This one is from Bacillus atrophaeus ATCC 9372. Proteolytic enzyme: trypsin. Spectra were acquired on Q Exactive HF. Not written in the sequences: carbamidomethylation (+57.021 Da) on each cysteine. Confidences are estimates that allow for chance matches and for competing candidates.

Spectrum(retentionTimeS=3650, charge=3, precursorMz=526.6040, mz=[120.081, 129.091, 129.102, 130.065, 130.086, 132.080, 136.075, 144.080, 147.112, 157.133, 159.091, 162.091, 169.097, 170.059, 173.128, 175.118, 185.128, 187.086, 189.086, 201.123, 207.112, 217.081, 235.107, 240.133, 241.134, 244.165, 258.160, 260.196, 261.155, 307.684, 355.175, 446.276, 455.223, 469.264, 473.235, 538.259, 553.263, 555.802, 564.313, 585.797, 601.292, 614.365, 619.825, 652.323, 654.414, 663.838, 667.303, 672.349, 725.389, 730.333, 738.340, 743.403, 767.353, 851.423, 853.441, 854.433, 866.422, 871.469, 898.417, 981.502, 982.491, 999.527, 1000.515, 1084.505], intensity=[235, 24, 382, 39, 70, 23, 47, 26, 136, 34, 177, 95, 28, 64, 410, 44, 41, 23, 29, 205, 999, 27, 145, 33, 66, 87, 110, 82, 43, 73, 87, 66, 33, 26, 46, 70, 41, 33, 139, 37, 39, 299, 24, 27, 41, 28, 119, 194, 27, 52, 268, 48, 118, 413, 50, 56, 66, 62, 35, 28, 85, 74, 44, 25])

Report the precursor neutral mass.
With 1.00728 as the proton mass, (m/z − 1.00728) × 3 = 1576.790 Da.

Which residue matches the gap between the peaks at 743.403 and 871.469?
The step is 128.066; glutamine (Q) has residue mass 128.059 and matches it.

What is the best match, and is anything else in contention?
SFSEKQQEPAWLK
Match confidence: near certain, 99%

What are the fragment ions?
147.112  y1
260.196  y2
446.276  y3
614.365  y5
307.684  y5^2+
743.403  y6
871.469  y7
999.527  y8
564.313  y9^2+
672.349  y11^2+
235.107  b2
129.102  y1-H2O
130.086  y1-NH3
725.389  y6-H2O
854.433  y7-NH3
981.502  y8-H2O
982.491  y8-NH3
555.802  y9-NH3^2+
619.825  y10-H2O^2+
663.838  y11-NH3^2+
207.112  a2
169.097  internal PA
189.086  internal SE-CO
217.081  internal SE
355.175  internal PAW
473.235  internal SEKQ
120.081  immonium F
159.091  immonium W

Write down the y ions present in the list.
y1, y2, y3, y5, y6, y7, y8, y9 and y11.

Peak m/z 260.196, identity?
m/z 260.196 is y2: the last 2 residues (LK), charge 1+.